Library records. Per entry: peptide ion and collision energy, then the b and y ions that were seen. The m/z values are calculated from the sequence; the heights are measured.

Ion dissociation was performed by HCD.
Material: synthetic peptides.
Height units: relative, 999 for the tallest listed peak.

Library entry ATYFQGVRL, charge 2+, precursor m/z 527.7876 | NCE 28
132.1019 10 "y1"
173.0921 220 "b2"
286.6794 30 "y5²⁺"
288.2030 130 "y2"
336.1554 80 "b3"
360.2136 80 "y6²⁺"
387.2714 50 "y3"
441.7452 190 "y7²⁺"
444.2929 599 "y4"
483.2238 40 "b4"
492.2691 40 "y8²⁺"
572.3515 829 "y5"
719.4199 999 "y6"
882.4832 679 "y7"
983.5309 30 "y8"

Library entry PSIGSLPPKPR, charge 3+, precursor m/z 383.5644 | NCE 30
175.1190 70 "y1"
185.0921 130 "b2"
249.1634 80 "y4²⁺"
272.1717 150 "y2"
297.6897 609 "y5²⁺"
355.1976 50 "b4"
400.2667 50 "y3"
426.2585 90 "y8²⁺"
442.2296 110 "b5"
482.8005 30 "y9²⁺"
497.3195 999 "y4"
526.3166 30 "y10²⁺"
555.3137 40 "b6"
594.3722 839 "y5"
707.4563 40 "y6"
794.4883 40 "y7"
851.5098 300 "y8"

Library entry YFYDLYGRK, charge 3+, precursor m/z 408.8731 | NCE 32
147.1128 100 "y1"
262.1530 100 "y4²⁺"
303.2139 30 "y2"
311.1390 310 "b2"
318.6950 180 "y5²⁺"
360.2354 699 "y3"
376.2085 160 "y6²⁺"
457.7402 210 "y7²⁺"
523.2987 999 "y4"
531.2744 70 "y8²⁺"
589.2293 30 "b4"
636.3828 659 "y5"
751.4097 889 "y6"
914.4730 180 "y7"